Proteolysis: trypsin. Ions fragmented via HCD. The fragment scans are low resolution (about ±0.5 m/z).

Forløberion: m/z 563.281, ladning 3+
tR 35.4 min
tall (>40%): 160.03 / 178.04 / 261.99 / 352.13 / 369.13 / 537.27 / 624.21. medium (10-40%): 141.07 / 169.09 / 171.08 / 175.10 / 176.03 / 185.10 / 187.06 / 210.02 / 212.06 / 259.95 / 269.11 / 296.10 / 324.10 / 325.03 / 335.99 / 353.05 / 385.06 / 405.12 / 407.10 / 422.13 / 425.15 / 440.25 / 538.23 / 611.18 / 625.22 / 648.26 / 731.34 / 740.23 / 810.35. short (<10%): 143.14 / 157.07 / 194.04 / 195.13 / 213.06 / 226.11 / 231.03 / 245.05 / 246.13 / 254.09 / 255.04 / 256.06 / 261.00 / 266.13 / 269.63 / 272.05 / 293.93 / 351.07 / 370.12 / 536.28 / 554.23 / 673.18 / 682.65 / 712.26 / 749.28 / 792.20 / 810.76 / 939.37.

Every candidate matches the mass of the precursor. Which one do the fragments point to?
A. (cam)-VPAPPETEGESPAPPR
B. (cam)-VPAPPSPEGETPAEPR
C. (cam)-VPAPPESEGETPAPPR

A, sequence (cam)-VPAPPETEGESPAPPR.

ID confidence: fairly high, 90%
Matched peaks: y1+ (175.10) | y2+ (272.05) | y3+ (369.13) | y3++ (185.10) | y4+ (440.25) | y5+ (537.27) | y5++ (269.11) | y6+ (624.21) | y8+ (810.35) | y9+ (939.37) | b2+ (254.09) | b4+ (422.13) | b6+ (648.26) | b7+ (749.28) | y2-NH3+ (255.04) | y3-NH3+ (352.13) | y13-H2O++ (673.18) | b7-H2O+ (731.34) | a2+ (226.11) | y3+ isotope (370.12) | y5+ isotope (538.23) | y6+ isotope (625.22)